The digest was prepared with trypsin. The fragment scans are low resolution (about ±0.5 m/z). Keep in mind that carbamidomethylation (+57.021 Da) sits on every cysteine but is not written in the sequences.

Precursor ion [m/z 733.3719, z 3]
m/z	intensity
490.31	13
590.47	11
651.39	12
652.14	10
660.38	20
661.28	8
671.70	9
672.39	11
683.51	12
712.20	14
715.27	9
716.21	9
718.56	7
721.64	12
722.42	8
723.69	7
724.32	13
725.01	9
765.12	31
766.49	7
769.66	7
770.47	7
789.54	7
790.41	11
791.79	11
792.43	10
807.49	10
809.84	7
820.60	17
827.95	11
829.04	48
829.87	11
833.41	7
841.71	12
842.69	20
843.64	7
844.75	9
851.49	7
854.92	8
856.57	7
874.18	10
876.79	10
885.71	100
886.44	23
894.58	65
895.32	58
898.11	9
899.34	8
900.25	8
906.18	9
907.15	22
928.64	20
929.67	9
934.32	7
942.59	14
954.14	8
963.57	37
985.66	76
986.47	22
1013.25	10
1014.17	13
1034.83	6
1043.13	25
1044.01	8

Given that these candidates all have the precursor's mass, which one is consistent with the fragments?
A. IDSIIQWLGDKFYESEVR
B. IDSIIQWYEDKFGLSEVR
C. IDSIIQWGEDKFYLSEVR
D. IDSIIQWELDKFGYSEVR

Chosen: B (IDSIIQWYEDKFGLSEVR). b and y ions matched in the spectrum: 12 for A, 14 for B, 11 for C and 10 for D.

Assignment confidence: 90%
Ion assignments: 490.31 is y4; 590.47 is y10^2+; 660.38 is y6; 661.28 is y6 iso1; 765.12 is y12^2+; 807.49 is y7; 829.04 is y13^2+; 854.92 is b14^2+; 856.57 is b7; 885.71 is y14^2+; 954.14 is b16-H2O^2+; 985.66 is y16^2+; 1043.13 is y17^2+